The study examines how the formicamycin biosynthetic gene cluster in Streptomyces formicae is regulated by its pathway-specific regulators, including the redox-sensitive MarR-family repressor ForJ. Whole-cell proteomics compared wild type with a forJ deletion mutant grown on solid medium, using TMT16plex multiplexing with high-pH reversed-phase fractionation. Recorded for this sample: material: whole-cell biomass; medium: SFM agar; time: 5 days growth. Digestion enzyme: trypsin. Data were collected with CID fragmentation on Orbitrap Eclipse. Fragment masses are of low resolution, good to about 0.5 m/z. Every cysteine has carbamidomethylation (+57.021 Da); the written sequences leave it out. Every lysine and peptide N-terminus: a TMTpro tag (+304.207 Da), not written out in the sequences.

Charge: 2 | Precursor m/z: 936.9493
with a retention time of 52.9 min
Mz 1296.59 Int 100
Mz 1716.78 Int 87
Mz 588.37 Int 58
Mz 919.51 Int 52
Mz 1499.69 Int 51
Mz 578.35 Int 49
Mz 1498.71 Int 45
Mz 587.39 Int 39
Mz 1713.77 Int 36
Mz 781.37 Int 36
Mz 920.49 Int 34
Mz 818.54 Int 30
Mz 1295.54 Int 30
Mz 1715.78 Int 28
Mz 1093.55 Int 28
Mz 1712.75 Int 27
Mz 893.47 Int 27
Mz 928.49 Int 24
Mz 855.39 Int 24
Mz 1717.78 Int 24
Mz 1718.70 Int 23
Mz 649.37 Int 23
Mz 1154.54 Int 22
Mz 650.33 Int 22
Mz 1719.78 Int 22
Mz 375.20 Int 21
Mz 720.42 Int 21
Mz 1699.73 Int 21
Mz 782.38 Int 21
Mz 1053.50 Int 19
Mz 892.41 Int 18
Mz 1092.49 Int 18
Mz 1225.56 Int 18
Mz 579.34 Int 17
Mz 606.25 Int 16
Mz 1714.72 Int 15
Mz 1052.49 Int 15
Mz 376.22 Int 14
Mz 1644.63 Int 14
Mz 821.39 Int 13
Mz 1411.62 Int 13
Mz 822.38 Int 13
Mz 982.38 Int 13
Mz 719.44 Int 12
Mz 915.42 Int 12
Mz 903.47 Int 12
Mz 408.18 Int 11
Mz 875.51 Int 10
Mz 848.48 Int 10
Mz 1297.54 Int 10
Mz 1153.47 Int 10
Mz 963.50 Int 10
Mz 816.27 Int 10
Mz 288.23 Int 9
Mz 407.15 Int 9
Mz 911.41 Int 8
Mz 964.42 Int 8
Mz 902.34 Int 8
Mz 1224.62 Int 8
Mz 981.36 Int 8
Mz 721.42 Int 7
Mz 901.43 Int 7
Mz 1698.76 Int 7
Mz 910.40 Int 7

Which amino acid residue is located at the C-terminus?
Arginine (R).

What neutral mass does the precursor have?
1871.884 Da, calculated as (m/z − 1.00728) × 2.

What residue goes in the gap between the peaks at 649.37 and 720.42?
They sit 71.05 apart, and that matches alanine (A) (residue mass 71.04).

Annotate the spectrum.
375.20: y3 +AER
781.37: y7
910.40: y8 +E
981.36: y9 +A
1052.49: y10 +A
1153.47: y11 +T
1224.62: y12 +A
1295.54: y13 +A
578.35: b3 +ASD
649.37: b4 +A
720.42: b5 +A
821.39: b6 +T
963.50: b8 +AA
1092.49: b9 +E
1498.71: b13
1698.76: b15 +AE
893.47: y8-NH3
875.51: b7-NH3
892.41: b7 or y8-H2O
579.34: b3 isotope
721.42: b5 isotope
782.38: y7 isotope
1499.69: b13 isotope

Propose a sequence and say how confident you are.
1. ASDAATAAEGAYDAER: 0.99

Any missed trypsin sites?
The peptide contains none.

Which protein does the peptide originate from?
Uncharacterized protein (KY5_1143c, A0A291Q353), residues 580 to 595.

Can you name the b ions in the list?
b3, b4, b5, b6, b8, b9, b13 and b15.